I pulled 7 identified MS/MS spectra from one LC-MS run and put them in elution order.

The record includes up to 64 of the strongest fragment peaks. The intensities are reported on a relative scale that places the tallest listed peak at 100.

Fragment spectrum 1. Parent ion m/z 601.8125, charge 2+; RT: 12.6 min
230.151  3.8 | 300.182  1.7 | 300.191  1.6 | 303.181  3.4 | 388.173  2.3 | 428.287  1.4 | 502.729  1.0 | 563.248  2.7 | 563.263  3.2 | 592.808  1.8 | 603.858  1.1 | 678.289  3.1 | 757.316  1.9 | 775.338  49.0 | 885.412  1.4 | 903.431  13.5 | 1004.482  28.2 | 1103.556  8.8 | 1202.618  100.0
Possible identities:
1. VVTKPDMEQR (0.99)
Modified residues: none
Bond coverage: 7 of 9
From protein: UvrABC system protein A (uvrA, A0A0H3CB72)
Taxon: Caulobacter vibrioides
Stretches of unproven order: M7-E8, Q9-R10
Explained peaks: 230.151 (int TK); 300.191 (b3); 303.181 (y2); 388.173 (y6²⁺); 428.287 (b4); 563.263 (y4); 592.808 (prec-H2O²⁺); 678.289 (y5); 757.316 (y6-H2O); 775.338 (y6); 885.412 (y7-H2O); 903.431 (y7); 1004.482 (y8); 1103.556 (y9); 1202.618 (prec)

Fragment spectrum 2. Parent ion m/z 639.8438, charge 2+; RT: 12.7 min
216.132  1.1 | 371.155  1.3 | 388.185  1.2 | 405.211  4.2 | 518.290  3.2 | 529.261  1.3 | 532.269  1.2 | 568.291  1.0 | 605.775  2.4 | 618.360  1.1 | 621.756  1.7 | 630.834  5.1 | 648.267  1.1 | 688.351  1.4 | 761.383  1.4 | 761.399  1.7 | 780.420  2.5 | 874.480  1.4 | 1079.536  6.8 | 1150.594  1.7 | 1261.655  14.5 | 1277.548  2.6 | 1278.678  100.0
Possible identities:
1. KAGNQYVINGSK (0.90)
Modified residues: none
Bond coverage: 5 of 11
From protein: Acyl-[acyl-carrier-protein] dehydrogenase MbtN (CCNA_00077, A0A0H3C2N9)
Taxon: Caulobacter vibrioides
Stretches of unproven order: G3-Q5, Y6-V7, N9-K12
Explained peaks: 216.132 (y2-H2O); 388.185 (y4-NH3); 405.211 (y4); 518.290 (y5); 630.834 (prec-H2O²⁺); 761.399 (b7); 780.420 (y7); 874.480 (b8); 1079.536 (y10); 1150.594 (y11); 1278.678 (prec)

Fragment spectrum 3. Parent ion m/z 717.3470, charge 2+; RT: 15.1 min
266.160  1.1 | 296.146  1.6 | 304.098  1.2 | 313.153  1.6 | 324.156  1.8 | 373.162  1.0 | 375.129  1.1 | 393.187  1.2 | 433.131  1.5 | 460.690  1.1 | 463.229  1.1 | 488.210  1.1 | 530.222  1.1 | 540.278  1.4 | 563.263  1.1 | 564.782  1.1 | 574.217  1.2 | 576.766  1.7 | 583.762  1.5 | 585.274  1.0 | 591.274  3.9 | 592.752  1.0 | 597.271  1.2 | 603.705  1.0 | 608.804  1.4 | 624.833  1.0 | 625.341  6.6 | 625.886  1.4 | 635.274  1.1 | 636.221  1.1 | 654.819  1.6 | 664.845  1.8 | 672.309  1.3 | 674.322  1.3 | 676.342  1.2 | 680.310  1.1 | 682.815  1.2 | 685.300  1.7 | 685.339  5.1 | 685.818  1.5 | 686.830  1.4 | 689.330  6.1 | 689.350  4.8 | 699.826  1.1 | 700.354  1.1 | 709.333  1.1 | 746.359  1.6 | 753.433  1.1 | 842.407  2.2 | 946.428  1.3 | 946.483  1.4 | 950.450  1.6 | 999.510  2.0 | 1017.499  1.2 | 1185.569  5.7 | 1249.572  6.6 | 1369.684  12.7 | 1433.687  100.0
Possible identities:
1. AIGMDEKPAQAM[Oxidation]R (0.90)
Modified residues: oxidation on M12
Bond coverage: 5 of 12
From protein: Phosphate acyltransferase (plsX, Q9A8I5)
Taxon: Caulobacter vibrioides
Stretches of unproven order: A1-I2, G3-D5, E6-K7, A9-Q10, A11-R13
Explained peaks: 393.187 (y3); 488.210 (b5); 625.341 (y6-CH4SO); 672.309 (y6-NH3); 685.339 (prec-CH4SO²⁺); 689.330 (y6); 753.433 (y7-CH4SO); 842.407 (b8); 946.483 (y8); 1249.572 (y11); 1433.687 (prec)

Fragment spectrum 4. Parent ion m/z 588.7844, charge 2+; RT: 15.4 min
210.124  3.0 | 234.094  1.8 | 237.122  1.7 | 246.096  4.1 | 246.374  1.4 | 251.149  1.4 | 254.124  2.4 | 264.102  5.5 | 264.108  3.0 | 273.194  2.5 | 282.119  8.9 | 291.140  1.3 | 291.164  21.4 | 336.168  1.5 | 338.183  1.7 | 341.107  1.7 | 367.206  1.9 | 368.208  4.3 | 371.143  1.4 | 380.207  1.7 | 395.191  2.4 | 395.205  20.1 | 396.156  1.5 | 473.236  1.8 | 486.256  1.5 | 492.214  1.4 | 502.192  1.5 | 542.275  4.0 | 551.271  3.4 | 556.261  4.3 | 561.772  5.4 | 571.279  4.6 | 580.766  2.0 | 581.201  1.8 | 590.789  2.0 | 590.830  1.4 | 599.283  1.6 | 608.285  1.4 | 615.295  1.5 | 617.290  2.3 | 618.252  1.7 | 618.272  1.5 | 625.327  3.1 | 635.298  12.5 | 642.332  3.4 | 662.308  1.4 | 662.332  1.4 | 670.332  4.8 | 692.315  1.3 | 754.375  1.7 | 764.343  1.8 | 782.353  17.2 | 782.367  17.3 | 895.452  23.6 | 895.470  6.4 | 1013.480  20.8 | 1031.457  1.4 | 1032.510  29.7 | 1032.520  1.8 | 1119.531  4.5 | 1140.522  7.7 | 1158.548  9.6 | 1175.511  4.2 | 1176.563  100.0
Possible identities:
1. GSHLFQTDSGK (0.99)
Modified residues: none
Bond coverage: 7 of 10
From protein: Metallophosphatase domain protein (CCNA_03353, A0A0H3CEN8)
Taxon: Caulobacter vibrioides
Stretches of unproven order: T7-D8, S9-K11
Explained peaks: 254.124 (y5²⁺); 264.108 (b3-H2O); 282.119 (b3); 291.164 (y3); 338.183 (int SHL); 367.206 (a4); 395.205 (b4); 542.275 (b5); 551.271 (y10-H2O²⁺); 617.290 (y6-H2O); 618.272 (y6-NH3); 635.298 (y6); 642.332 (a6); 670.332 (b6); 782.367 (y7); 895.452 (y8); 1032.510 (y9); 1119.531 (y10); 1176.563 (prec)

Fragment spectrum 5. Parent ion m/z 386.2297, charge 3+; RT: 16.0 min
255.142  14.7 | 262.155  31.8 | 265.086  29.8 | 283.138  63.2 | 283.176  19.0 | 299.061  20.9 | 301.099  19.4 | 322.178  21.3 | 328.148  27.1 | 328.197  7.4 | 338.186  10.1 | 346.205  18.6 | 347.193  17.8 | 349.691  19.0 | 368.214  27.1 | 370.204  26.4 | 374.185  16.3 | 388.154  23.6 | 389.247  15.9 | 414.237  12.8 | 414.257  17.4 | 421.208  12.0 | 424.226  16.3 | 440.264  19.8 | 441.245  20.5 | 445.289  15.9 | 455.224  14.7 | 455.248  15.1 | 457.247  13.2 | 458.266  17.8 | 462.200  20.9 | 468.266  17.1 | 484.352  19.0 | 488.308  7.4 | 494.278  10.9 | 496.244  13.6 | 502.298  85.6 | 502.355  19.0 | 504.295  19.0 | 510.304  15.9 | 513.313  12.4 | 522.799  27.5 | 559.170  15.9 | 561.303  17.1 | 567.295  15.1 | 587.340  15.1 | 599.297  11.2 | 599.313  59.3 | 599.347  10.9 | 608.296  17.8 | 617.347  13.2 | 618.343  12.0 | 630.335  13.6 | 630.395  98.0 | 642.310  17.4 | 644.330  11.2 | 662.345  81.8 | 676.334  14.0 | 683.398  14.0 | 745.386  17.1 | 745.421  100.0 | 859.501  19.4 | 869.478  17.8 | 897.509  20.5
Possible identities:
1. IGGAIDKGVGAAK (0.90)
Modified residues: none
Bond coverage: 4 of 12
From protein: UPF0337 protein CC_0938 (CC_0938, Q9A9N8)
Taxon: Caulobacter vibrioides
Stretches of unproven order: I1-I5, G8-V9, G10-K13
Explained peaks: 328.197 (b7²⁺); 346.205 (y4); 414.237 (int IDKG); 502.298 (y6); 630.395 (y7); 745.421 (y8)

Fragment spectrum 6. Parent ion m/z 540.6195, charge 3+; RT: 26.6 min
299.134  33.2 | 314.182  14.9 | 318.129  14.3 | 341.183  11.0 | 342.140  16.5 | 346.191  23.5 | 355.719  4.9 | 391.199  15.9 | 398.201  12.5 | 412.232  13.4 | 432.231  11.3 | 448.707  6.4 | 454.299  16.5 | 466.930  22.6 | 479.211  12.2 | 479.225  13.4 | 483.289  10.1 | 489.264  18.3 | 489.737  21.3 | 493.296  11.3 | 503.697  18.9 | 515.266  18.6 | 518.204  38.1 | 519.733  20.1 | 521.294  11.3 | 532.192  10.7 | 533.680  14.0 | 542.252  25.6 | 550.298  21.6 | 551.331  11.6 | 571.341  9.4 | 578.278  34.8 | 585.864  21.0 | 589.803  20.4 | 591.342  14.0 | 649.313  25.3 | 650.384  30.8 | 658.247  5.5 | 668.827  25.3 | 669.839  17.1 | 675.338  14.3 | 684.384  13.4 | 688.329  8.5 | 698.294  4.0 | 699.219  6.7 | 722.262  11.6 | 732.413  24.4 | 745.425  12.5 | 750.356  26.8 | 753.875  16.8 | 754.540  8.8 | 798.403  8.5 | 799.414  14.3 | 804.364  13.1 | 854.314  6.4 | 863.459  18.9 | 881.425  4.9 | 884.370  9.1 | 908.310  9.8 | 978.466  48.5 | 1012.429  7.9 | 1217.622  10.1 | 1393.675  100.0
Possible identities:
1. LLGASTVDLTAEHHR (0.99)
Modified residues: none
Bond coverage: 9 of 14
From protein: phospholipase C (CCNA_03126, A0A0H3CCF7)
Taxon: Caulobacter vibrioides
Stretches of unproven order: A4-S5, T6-V7, E12-R15
Explained peaks: 432.231 (y7²⁺); 489.737 (y8²⁺); 578.278 (y4); 589.803 (y10²⁺); 649.313 (y5); 668.827 (y12²⁺); 688.329 (y13-H2O²⁺); 750.356 (y6); 753.875 (y14²⁺); 863.459 (y7); 978.466 (y8); 1393.675 (y13)

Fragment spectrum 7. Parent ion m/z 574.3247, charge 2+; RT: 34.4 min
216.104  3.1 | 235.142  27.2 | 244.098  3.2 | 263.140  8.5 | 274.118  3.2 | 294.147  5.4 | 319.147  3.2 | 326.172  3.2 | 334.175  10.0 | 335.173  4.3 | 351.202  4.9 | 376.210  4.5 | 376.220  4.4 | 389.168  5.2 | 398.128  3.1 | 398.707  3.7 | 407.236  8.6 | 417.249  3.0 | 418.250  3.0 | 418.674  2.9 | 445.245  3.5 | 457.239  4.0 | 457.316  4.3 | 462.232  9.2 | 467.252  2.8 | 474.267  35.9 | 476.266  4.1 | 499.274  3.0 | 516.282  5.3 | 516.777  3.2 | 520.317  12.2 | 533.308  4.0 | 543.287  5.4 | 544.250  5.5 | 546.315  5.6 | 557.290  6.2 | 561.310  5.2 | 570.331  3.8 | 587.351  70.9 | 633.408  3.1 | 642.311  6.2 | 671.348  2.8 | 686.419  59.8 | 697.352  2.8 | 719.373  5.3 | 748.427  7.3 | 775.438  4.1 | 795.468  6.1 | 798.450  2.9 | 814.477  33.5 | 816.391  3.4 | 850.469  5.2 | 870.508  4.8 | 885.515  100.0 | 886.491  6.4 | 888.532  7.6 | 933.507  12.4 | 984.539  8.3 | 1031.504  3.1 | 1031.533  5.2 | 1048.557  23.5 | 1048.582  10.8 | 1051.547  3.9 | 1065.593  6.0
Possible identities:
1. VYAQVLGLER (0.99)
Modified residues: none
Bond coverage: 7 of 9
From protein: Glycosyltransferase (CCNA_01104, A0A0H3C8N1)
Taxon: Caulobacter vibrioides
Stretches of unproven order: L8-R10
Explained peaks: 235.142 (a2); 263.140 (b2); 334.175 (b3); 417.249 (y3); 457.239 (y4-NH3); 462.232 (b4); 474.267 (y4); 516.282 (y9-NH3²⁺); 533.308 (a5); 543.287 (b5-H2O); 561.310 (b5); 570.331 (y5-NH3); 587.351 (y5); 686.419 (y6); 814.477 (y7); 885.515 (y8); 1048.582 (y9)

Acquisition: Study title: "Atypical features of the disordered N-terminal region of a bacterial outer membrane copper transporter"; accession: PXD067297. Sample: Caulobacter vibrioides NA1000. Experimental condition: strain: NA1000; medium: PYE. For digestion, trypsin was used. The measurements were made on timsTOF Pro.